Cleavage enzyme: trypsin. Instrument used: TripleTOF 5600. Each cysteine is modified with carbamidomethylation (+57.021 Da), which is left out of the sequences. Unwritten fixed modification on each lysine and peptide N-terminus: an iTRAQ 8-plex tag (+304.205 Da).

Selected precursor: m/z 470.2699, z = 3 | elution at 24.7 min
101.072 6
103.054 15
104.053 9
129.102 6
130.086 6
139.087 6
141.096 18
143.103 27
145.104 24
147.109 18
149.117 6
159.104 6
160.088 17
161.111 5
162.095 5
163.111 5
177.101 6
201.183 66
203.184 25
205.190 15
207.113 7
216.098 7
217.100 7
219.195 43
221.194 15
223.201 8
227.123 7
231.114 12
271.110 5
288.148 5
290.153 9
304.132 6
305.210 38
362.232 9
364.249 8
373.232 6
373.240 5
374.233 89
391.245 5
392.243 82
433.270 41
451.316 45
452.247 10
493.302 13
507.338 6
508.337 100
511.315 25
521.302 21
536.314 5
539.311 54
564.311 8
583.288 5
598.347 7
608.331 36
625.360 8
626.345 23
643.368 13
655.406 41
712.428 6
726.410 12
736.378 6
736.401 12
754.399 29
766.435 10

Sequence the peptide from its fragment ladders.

The uncharged mass of the precursor at m/z 470.2699 (3+) is 1407.788 Da.

y ladder (C-terminus first), start = water + proton (19.018):
y1 451.316: +432.298 = K(+304.21)
y2 508.337: +57.021 = G
y3 655.406: +147.069 = F
Last y -> MH+ (whole peptide): 753.39 = a gap, left open

b ladder, starting at 1.007 for a proton, read from the N-terminus:
b1 392.243: +391.236 = S with the terminal +304.21
b2 539.311: +147.068 = F
b3 626.345: +87.034 = S
b4 754.399: +128.054 = Q
From the final b ion to the whole peptide (MH+ minus water): 636.39 = a gap, left open

The match is the peptide SFSQFGK. Its calculated mass is 1407.797 Da.

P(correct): 0.99
Annotated peaks:
101.07,immonium Q
216.10,int SQ
305.21,cleaved tag
364.25,a1
392.24,b1
451.32,y1
508.34,y2
511.32,a2
521.30,b2-H2O
539.31,b2
598.35,a3
608.33,b3-H2O
626.35,b3
655.41,y3
726.41,a4
754.40,b4
766.44,y4-NH3